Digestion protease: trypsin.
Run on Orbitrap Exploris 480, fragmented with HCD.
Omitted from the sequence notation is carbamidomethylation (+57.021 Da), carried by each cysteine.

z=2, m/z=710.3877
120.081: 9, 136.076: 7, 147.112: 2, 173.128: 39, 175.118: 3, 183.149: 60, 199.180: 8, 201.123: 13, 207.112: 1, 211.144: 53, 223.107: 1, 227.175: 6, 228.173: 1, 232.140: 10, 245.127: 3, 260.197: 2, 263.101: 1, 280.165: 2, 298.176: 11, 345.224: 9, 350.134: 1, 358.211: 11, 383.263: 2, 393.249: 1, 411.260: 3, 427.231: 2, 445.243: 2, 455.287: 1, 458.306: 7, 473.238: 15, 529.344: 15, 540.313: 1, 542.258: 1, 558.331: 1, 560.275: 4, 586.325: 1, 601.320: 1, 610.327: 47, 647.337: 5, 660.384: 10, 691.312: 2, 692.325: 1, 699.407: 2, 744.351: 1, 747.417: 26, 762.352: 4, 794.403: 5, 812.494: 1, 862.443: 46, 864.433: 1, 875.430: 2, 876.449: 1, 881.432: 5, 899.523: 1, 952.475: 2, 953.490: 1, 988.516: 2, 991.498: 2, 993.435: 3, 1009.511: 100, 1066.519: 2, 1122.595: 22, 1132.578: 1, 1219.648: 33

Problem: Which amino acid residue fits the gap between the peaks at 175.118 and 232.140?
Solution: The interval measures 57.022 and matches glycine (G), residue mass 57.021.

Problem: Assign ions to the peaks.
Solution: {"175.118": "y1", "232.140": "y2", "345.224": "y3", "458.306": "y4", "529.344": "y5", "660.384": "y6", "747.417": "y7", "862.443": "y8", "1009.511": "y9", "1122.595": "y10", "1219.648": "y11", "610.327": "y11(2+)", "201.123": "b2", "298.176": "b3", "411.260": "b4", "558.331": "b5", "991.498": "y9-H2O", "601.320": "y11-H2O(2+)", "280.165": "b3-H2O", "393.249": "b4-H2O", "540.313": "b5-H2O", "173.128": "a2", "383.263": "a4", "183.149": "internal-LP-CO", "211.144": "internal-LP", "263.101": "internal-FD", "350.134": "internal-FDS", "358.211": "internal-PLF", "473.238": "internal-PLFD", "691.312": "internal-PLFDSM", "120.081": "imm(F)"}

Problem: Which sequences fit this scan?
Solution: SLPLFDSMAILGR
Assignment confidence: 0.99
Looks chimeric with: ILLDPFLSYNASFSGQDIK, 3+, precursor 710.04. Ions: y1 147.112, b2 227.175, y2 260.197, b4 455.287, y6 647.337, b6 699.407, y7 794.403, b7 812.494, y8 881.432, b8 899.523, y9 952.475, y10 1066.519